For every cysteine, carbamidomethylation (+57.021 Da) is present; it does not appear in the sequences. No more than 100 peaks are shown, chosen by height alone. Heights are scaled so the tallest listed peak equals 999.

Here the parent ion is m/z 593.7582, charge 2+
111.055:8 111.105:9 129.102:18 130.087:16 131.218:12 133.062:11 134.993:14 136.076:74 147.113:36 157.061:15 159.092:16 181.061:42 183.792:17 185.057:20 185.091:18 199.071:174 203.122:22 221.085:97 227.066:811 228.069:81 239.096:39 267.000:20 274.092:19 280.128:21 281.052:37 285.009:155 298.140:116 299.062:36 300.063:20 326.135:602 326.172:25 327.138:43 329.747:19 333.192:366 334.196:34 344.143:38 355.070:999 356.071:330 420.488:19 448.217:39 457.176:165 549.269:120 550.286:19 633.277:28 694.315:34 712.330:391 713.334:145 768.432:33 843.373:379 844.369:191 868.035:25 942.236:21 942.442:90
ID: [Acetyl]-SDVMYTDWK
Confidence in the match: 99%
Modifications: acetylation on the N-terminus; Precursor error: +0.5 ppm; Explained intensity: 60%; Taxon: Homo sapiens; Order not fixed by the main ion series: S1-D2
Fragment ions: 129.102 y(1)-H2O, 130.087 y(1)-NH3, 136.076 imm(Y), 147.113 y(1), 159.092 imm(W), 227.066 b(2)-H2O, 228.069 b(2)-H2O isotope, 326.135 b(3)-H2O, 327.138 b(3)-H2O isotope, 333.192 y(2), 334.196 y(2) isotope, 344.143 b(3), 448.217 y(3), 457.176 b(4)-H2O, 549.269 y(4), 694.315 y(5)-H2O, 712.330 y(5), 713.334 y(5) isotope, 843.373 y(6), 844.369 y(6) isotope, 942.442 y(7)

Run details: Species of origin: Homo sapiens. Enzyme: trypsin. MS/MS fragmentation: HCD.